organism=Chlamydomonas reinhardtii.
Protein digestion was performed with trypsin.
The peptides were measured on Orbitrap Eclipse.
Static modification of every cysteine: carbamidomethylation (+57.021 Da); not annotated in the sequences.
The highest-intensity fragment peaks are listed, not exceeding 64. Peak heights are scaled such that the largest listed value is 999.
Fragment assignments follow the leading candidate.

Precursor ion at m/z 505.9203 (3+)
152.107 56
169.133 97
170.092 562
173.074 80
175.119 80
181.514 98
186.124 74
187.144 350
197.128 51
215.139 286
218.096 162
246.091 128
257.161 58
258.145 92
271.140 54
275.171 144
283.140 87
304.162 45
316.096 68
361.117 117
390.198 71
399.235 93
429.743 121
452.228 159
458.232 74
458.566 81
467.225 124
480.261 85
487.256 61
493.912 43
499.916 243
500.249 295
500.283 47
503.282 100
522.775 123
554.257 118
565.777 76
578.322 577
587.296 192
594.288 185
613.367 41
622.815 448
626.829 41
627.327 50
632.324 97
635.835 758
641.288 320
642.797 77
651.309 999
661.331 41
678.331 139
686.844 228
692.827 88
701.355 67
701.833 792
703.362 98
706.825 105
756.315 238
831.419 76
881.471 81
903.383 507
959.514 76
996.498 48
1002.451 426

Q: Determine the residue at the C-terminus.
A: That is arginine (R).

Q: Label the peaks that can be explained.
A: {"y1 +R": 175.119, "y2 +E": 304.162, "y3 +Y": 467.225, "y4 +S": 554.257, "y5 +S": 641.288, "y6 +D": 756.315, "y7 +F": 903.383, "y8 +V": 1002.451, "y9^2+ +K": 565.777, "y10^2+ +G": 594.288, "y11^2+ +N": 651.309, "y12^2+ +T": 701.833, "b2 +LT": 215.139, "b6": 613.367, "y11-NH3^2+": 642.797, "y12-H2O^2+": 692.827, "b2-H2O": 197.128, "a2": 187.144, "precursor-H2O^3+": 499.916, "internal-GK": 186.124, "internal-NGKV": 399.235, "precursor-H2O^3+ isotope": 500.249}

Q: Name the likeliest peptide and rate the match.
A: LTNGKVFDSSYER [99%]

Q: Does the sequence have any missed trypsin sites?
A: 1 missed, following K5.

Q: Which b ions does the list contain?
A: b2 and b6.

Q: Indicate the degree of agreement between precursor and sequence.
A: Taking 505.9195 as the calculated m/z, the error equals +1.7 ppm.

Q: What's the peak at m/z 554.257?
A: Ion: y4. m/z: 554.257. Corresponds to the last 4 residues (SYER), charge 1+.